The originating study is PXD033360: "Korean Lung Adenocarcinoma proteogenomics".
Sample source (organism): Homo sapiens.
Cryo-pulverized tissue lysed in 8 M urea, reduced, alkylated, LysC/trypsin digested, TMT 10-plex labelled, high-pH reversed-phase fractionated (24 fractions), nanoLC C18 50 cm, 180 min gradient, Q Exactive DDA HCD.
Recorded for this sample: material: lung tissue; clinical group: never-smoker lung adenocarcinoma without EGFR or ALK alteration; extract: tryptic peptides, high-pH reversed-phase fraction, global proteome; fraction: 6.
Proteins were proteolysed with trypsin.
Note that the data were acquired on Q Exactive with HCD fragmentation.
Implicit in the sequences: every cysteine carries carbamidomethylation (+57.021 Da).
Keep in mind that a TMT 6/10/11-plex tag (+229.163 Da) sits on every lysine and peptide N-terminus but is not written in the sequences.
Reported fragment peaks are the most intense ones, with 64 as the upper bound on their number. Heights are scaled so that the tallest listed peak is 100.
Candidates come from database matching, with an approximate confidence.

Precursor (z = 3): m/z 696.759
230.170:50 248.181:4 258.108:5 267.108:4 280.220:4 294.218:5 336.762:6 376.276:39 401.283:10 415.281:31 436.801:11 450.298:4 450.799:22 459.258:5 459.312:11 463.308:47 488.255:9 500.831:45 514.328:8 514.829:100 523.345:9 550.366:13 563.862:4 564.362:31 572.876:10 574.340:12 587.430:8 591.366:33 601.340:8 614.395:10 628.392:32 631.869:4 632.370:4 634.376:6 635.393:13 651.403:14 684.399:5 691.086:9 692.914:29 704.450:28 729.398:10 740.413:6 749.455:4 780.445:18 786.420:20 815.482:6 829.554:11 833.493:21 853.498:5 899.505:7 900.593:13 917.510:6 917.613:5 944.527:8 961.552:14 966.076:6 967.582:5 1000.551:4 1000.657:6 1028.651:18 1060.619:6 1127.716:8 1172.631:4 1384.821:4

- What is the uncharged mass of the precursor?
  By the relation M = (m/z − 1.00728) × 3, M is 2087.255 Da.

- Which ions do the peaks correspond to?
  230.17 cleaved tag, 258.11 internal QE, 294.22 b1^2, 376.28 y1, 415.28 b3^2, 450.80 b4^2, 463.31 y2, 514.83 b5^2, 564.36 b6^2, 574.34 y3-NH3, 587.43 b1, 591.37 y3, 628.39 b7^2, 684.40 b8-NH3^2, 691.09 precursor-NH3^3, 692.91 b8^2, 704.45 y4, 749.46 b9^2, 815.48 y5-H2O, 829.55 b3, 833.49 y5, 900.59 b4, 944.53 y6-NH3, 961.55 y6, 1000.66 a5, 1028.65 b5, 1060.62 y7, 1127.72 b6, 1384.82 b8

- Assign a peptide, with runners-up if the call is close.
  KLEAQVQELQSK
Assignment confidence: 0.99
Lower-ranked matches: none in contention

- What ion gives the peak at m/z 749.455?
  m/z 749.455 is identified as b9^2, representing the first 9 residues (KLEAQVQEL), charge 2+.